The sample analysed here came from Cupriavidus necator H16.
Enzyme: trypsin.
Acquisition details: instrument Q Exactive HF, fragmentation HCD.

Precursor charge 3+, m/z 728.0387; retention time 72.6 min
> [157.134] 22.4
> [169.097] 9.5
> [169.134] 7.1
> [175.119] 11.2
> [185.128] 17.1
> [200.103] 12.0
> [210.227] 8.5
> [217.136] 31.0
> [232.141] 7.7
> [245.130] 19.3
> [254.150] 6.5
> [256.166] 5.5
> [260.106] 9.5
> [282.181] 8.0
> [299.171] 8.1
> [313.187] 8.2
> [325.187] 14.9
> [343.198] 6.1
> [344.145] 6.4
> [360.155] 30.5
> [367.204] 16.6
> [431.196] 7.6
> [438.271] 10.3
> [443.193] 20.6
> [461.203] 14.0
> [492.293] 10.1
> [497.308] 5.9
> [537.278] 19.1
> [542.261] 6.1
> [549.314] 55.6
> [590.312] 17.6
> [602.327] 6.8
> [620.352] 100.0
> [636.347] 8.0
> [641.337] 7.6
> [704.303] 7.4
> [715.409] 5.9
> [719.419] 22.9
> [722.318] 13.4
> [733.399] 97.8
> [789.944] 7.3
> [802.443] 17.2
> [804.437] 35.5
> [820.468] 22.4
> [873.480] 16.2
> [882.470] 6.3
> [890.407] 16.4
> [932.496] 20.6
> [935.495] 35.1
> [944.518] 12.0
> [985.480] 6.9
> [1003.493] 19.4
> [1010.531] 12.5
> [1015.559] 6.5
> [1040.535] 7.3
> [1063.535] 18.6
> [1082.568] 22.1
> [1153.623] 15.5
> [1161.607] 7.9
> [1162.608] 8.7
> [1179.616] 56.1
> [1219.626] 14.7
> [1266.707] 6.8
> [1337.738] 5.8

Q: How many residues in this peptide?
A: Peptide length = 21 residues.

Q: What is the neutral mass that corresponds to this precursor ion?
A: The calculation (m/z − 1.00728) × 3 returns 2181.094 Da.

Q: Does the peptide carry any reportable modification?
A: No, none to report.

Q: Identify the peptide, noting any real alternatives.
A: MLADFGSPALPFDTVAGFIGR [very high, 99%]

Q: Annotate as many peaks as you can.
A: y6 = 620.352, y11 = 1179.616, y5 = 549.314, y9 = 935.495, a2 = 217.136, int(PFD) = 360.155, y7 = 719.419, int(LA-CO) = 157.134, y8 = 820.468, y10 = 1082.568, b10 = 1003.493, b2 = 245.130, y11(2+) = 590.312, int(LA) = 185.128, b9 = 890.407, int(PFDT) = 461.203, b7 = 722.318, y1 = 175.119, y4 = 492.293, int(PA) = 169.097, y11-H2O isotope = 1162.608, int(PAL) = 282.181, y11-H2O = 1161.607, y2 = 232.141, b4 = 431.196, b7-H2O = 704.303, b10-H2O = 985.480

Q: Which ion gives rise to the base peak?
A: The ion y6 accounts for m/z 620.352: the last 6 residues (AGFIGR), charge 1+.

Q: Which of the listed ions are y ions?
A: y1, y2, y4, y5, y6, y7, y8, y9, y10 and y11.